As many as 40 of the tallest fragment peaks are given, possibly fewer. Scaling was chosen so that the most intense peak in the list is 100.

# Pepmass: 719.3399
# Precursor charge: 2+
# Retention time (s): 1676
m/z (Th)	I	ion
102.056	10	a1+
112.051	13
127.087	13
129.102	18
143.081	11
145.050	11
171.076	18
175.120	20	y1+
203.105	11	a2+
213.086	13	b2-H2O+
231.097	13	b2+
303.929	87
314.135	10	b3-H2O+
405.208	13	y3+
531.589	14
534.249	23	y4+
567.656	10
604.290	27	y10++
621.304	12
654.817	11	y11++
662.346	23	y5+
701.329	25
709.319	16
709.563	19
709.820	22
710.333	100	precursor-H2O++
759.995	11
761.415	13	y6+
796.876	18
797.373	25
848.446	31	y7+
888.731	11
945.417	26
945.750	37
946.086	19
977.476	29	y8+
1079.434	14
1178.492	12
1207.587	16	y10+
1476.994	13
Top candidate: ETTEESVKETER
Posterior probability: 99%
Competing matches: -
Modified residues: none
Molecular formula: C57H96N16O27
Theoretical neutral mass: 1436.6631 Da
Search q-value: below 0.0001
Neutral mass: 1436.665 Da
Residues whose order the peaks leave open: T3-E4, T10-E11

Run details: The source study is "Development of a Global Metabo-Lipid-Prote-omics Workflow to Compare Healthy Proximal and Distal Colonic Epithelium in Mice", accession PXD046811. The analysed material came from Mus musculus. Sample conditions: genotype: wild type; health: healthy. Cleavage enzyme: trypsin. Fragmentation was carried out by HCD, with Q Exactive HF-X as the instrument.